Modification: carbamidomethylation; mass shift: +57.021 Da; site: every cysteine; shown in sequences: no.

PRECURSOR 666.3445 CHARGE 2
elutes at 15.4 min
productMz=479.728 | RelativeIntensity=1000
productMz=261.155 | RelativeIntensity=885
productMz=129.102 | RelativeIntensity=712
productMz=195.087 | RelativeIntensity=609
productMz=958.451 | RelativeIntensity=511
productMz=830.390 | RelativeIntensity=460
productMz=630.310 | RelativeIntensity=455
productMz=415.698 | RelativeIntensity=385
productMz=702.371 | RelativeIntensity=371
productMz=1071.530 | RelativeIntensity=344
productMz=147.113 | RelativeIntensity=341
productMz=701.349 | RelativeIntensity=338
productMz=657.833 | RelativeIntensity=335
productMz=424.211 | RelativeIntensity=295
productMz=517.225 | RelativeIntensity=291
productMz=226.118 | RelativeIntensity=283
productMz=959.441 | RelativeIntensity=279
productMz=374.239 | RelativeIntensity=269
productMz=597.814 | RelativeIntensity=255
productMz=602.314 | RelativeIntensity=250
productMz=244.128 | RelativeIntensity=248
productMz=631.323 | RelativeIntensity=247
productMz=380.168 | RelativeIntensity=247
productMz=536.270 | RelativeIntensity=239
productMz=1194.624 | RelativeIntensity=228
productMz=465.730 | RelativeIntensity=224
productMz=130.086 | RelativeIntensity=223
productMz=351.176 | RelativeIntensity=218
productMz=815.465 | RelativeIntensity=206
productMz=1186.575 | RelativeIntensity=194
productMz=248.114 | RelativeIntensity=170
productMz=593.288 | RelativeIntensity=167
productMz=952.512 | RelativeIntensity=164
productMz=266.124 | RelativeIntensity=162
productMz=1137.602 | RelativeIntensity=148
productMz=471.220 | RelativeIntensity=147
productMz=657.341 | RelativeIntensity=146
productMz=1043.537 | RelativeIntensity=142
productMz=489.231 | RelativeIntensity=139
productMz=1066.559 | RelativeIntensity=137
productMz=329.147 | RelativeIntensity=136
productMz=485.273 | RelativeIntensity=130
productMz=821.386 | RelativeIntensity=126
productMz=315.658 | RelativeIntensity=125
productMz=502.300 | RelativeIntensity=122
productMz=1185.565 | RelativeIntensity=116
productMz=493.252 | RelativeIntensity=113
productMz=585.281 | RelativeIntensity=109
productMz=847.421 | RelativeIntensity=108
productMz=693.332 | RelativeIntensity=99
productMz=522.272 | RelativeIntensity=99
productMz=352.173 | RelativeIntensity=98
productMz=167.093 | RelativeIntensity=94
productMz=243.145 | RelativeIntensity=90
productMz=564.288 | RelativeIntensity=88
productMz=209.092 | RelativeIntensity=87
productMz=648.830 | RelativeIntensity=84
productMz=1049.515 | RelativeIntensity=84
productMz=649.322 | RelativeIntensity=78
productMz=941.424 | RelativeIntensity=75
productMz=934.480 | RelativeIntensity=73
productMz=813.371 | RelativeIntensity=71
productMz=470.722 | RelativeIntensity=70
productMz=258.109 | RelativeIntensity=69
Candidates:
- HGANHLAEQLNK (prob. 99%)
Monoisotopic mass: 1330.6742 Da
Error: +0.2 ppm
Intensity explained: 82%
Backbone bonds with an ion: 11 of 11
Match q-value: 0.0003
Source protein: ATP-dependent RNA helicase RhlE (rhlE, P25888)
Assignments:
productMz=479.728 | RelativeIntensity=1000 | label=b9^2+
productMz=261.155 | RelativeIntensity=885 | label=y2
productMz=129.102 | RelativeIntensity=712 | label=y1-H2O
productMz=195.087 | RelativeIntensity=609 | label=b2
productMz=958.451 | RelativeIntensity=511 | label=b9
productMz=830.390 | RelativeIntensity=460 | label=b8
productMz=630.310 | RelativeIntensity=455 | label=b6
productMz=415.698 | RelativeIntensity=385 | label=b8^2+
productMz=702.371 | RelativeIntensity=371 | label=y6
productMz=1071.530 | RelativeIntensity=344 | label=b10
productMz=147.113 | RelativeIntensity=341 | label=y1
productMz=701.349 | RelativeIntensity=338 | label=b7
productMz=657.833 | RelativeIntensity=335 | label=precursor-NH3^2+
productMz=424.211 | RelativeIntensity=295 | label=unknown
productMz=517.225 | RelativeIntensity=291 | label=b5
productMz=226.118 | RelativeIntensity=283 | label=unknown
productMz=959.441 | RelativeIntensity=279 | label=unknown
productMz=374.239 | RelativeIntensity=269 | label=y3
productMz=597.814 | RelativeIntensity=255 | label=y11^2+
productMz=602.314 | RelativeIntensity=250 | label=a6
productMz=244.128 | RelativeIntensity=248 | label=y2-NH3
productMz=631.323 | RelativeIntensity=247 | label=unknown
productMz=380.168 | RelativeIntensity=247 | label=b4
productMz=536.270 | RelativeIntensity=239 | label=b10^2+
productMz=1194.624 | RelativeIntensity=228 | label=y11
productMz=465.730 | RelativeIntensity=224 | label=unknown
productMz=130.086 | RelativeIntensity=223 | label=y1-NH3
productMz=351.176 | RelativeIntensity=218 | label=b7^2+
productMz=815.465 | RelativeIntensity=206 | label=y7
productMz=1186.575 | RelativeIntensity=194 | label=unknown
productMz=248.114 | RelativeIntensity=170 | label=b3-H2O
productMz=593.288 | RelativeIntensity=167 | label=b11^2+
productMz=952.512 | RelativeIntensity=164 | label=y8
productMz=266.124 | RelativeIntensity=162 | label=b3
productMz=1137.602 | RelativeIntensity=148 | label=y10
productMz=471.220 | RelativeIntensity=147 | label=b9-NH3^2+
productMz=657.341 | RelativeIntensity=146 | label=precursor-H2O^2+
productMz=1043.537 | RelativeIntensity=142 | label=a10
productMz=489.231 | RelativeIntensity=139 | label=a5
productMz=1066.559 | RelativeIntensity=137 | label=y9
productMz=329.147 | RelativeIntensity=136 | label=internal AEQ
productMz=485.273 | RelativeIntensity=130 | label=y4-NH3
productMz=821.386 | RelativeIntensity=126 | label=unknown
productMz=315.658 | RelativeIntensity=125 | label=b6^2+
productMz=502.300 | RelativeIntensity=122 | label=y4
productMz=1185.565 | RelativeIntensity=116 | label=b11
productMz=493.252 | RelativeIntensity=113 | label=unknown
productMz=585.281 | RelativeIntensity=109 | label=unknown
productMz=847.421 | RelativeIntensity=108 | label=unknown
productMz=693.332 | RelativeIntensity=99 | label=unknown
productMz=522.272 | RelativeIntensity=99 | label=unknown
productMz=352.173 | RelativeIntensity=98 | label=a4
productMz=167.093 | RelativeIntensity=94 | label=a2
productMz=243.145 | RelativeIntensity=90 | label=y2-H2O
productMz=564.288 | RelativeIntensity=88 | label=unknown
productMz=209.092 | RelativeIntensity=87 | label=unknown
productMz=648.830 | RelativeIntensity=84 | label=unknown
productMz=1049.515 | RelativeIntensity=84 | label=unknown
productMz=649.322 | RelativeIntensity=78 | label=unknown
productMz=941.424 | RelativeIntensity=75 | label=b9-NH3
productMz=934.480 | RelativeIntensity=73 | label=unknown
productMz=813.371 | RelativeIntensity=71 | label=b8-NH3
productMz=470.722 | RelativeIntensity=70 | label=b9-H2O^2+
productMz=258.109 | RelativeIntensity=69 | label=internal EQ

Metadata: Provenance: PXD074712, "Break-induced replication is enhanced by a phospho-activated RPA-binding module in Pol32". The study covers Escherichia coli and Saccharomyces cerevisiae. Sample details: material: recombinant Trx-Pol32 RBM (aa 248-264) fusion protein expressed in E. coli; treatment: in vitro kinase reaction with TAP-tagged Cdc7. Peptides were generated by digestion with trypsin. Spectra from Orbitrap Exploris 480, fragmentation method HCD.